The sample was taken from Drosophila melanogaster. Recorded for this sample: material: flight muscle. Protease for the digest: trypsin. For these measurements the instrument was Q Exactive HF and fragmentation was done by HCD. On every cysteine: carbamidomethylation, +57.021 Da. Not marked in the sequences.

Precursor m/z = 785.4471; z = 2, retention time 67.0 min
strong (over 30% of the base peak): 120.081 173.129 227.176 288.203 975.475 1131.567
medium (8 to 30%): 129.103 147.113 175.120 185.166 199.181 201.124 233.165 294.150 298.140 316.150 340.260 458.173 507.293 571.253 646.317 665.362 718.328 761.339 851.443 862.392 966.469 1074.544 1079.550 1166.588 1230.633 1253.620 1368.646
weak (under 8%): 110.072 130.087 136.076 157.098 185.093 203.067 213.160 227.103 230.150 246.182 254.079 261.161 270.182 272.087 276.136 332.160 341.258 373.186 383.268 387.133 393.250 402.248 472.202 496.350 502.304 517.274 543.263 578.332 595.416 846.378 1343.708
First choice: LLLVGVLTDEDVQR [99%]
Mods: none
Theoretical neutral mass: 1568.8774 Da
Backbone bonds with an ion: 11 of 13
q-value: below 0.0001
Protein's organism: Drosophila melanogaster
Measured neutral mass: 1568.880 Da
Assigned peaks: 175.120 is y1 | 199.181 is a2 | 227.176 is b2 | 270.182 is internal LVG | 340.260 is b3 | 383.268 is internal LLVG | 402.248 is y3 | 472.202 is internal EDVQ | 496.350 is b5 | 517.274 is y4 | 595.416 is b6 | 646.317 is y5 | 761.339 is y6 | 862.392 is y7 | 975.475 is y8 | 1074.544 is y9 | 1131.567 is y10 | 1230.633 is y11 | 1343.708 is y12
Looks chimeric with: SIDSSLDWSANFVK (2+, m/z 784.88): 147.113 is y1 | 201.124 is b2 | 246.182 is y2 | 316.150 is b3 | 393.250 is y3 | 507.293 is y4 | 578.332 is y5 | 665.362 is y6 | 718.328 is b7 | 851.443 is y7 | 966.469 is y8 | 1079.550 is y9 | 1166.588 is y10 | 1253.620 is y11 | 1368.646 is y12